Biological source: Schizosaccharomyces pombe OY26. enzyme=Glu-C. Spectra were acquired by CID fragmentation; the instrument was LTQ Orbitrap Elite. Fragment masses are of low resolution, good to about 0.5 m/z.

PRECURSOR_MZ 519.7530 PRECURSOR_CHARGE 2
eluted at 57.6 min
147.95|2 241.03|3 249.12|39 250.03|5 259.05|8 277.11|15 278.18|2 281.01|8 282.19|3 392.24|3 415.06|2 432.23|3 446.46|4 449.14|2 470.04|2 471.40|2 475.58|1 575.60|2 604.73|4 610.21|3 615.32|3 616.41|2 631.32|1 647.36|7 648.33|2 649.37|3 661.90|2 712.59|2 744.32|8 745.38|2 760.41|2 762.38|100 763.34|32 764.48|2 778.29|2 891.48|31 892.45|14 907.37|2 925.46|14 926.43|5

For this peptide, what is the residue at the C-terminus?
E (glutamate).

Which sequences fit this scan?
LYDKELEE (almost certain, 99%)

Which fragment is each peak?
147.95 is y1, 647.36 is y5, 762.38 is y6, 925.46 is y7, 392.24 is b3, 649.37 is b5, 891.48 is b7, 631.32 is b5-18, 249.12 is a2, 259.05 is y2-18 or b2-18, 277.11 is y2 or b2, 744.32 is y6-18 or b6-18, 648.33 is y5 M+1, 763.34 is y6 M+1, 892.45 is b7 M+1, 926.43 is y7 M+1

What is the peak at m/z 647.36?
Assignment for m/z 647.36: y5, i.e. the last 5 residues (KELEE), charge 1+.

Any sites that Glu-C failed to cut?
n = 2; after E5 and E7.

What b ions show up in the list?
b3, b5 and b7.